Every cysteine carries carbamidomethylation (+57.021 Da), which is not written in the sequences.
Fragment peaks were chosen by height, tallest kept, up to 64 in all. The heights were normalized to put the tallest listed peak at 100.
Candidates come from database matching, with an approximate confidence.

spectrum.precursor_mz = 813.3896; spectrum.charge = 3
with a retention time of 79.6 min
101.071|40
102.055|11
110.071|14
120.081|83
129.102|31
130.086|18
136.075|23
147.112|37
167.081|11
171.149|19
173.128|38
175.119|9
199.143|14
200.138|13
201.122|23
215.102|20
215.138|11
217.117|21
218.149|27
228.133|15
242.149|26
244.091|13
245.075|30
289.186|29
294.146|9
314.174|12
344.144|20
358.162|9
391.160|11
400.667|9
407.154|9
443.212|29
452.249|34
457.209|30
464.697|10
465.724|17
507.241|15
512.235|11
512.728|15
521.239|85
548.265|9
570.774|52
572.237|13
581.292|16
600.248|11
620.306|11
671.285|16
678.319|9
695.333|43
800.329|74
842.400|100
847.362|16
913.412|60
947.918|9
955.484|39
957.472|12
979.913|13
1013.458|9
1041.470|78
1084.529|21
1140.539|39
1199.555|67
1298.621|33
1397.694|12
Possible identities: {"GAGNHYAEIQVVDEIFNEYAAK": 0.99}
Mods: none | Elemental formula: C109H160N28O36 | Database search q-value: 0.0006 | Species: Homo sapiens | Neutral mass: 2437.147 Da | Termini: one end was not made by the enzyme | Residues the ladder does not order: G1-Y6
Annotation: {"101.071": "a2", "102.055": "imm E", "110.071": "imm H", "120.081": "imm F", "129.102": "y1-H2O", "130.086": "y1-NH3", "136.075": "imm Y", "147.112": "y1", "171.149": "int. VV-CO", "199.143": "int. VV", "200.138": "y2-H2O", "201.122": "y2-NH3", "215.102": "int. VD", "218.149": "y2", "228.133": "int. QV", "242.149": "int. IQ", "244.091": "int. NE", "245.075": "int. DE", "289.186": "y3", "344.144": "int. VDE", "358.162": "int. DEI", "391.160": "int. FNE", "400.667": "b8^2", "407.154": "int. NEY", "443.212": "int. VVDE", "452.249": "y4", "457.209": "b9^2", "512.235": "b10-H2O^2", "512.728": "b10-NH3^2", "521.239": "b10^2", "570.774": "b11^2", "581.292": "y5", "600.248": "b6", "620.306": "b12^2", "671.285": "b7", "695.333": "y6", "800.329": "b8", "842.400": "y7", "913.412": "b9", "955.484": "y8", "1041.470": "b10", "1084.529": "y9", "1140.539": "b11", "1199.555": "y10", "1298.621": "y11", "1397.694": "y12"}

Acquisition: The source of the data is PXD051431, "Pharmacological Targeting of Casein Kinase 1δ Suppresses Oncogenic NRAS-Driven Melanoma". Source organism: Homo sapiens. Recorded for this sample: material: cells; treatment: bait: FLAG-S-USP46; extract: tandem affinity purification (anti-FLAG then S-protein). The enzyme used for digestion was trypsin. The peptide ions were fragmented by HCD; the mass spectrometer was Q Exactive.